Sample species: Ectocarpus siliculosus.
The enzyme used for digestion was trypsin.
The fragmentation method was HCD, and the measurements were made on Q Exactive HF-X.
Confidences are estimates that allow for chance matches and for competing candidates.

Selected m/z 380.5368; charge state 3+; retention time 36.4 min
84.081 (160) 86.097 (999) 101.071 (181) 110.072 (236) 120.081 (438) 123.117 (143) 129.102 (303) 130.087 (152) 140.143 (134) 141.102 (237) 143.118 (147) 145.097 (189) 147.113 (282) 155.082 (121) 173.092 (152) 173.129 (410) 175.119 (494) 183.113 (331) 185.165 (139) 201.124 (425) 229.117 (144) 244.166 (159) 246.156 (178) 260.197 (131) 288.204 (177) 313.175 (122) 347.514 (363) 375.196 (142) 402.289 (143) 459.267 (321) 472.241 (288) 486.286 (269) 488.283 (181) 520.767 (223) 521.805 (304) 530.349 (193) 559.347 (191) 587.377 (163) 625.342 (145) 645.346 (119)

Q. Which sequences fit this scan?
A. VPGNFHIEAR
Match confidence: confident, 99%

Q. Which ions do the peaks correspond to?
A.
immonium L/I: 86.097
immonium H: 110.072
immonium F: 120.081
y1: 175.119
y2: 246.156
y5++: 313.175
y9+++: 347.514
y3: 375.196
y8++: 472.241
y4: 488.283
y9++: 520.767
y5: 625.342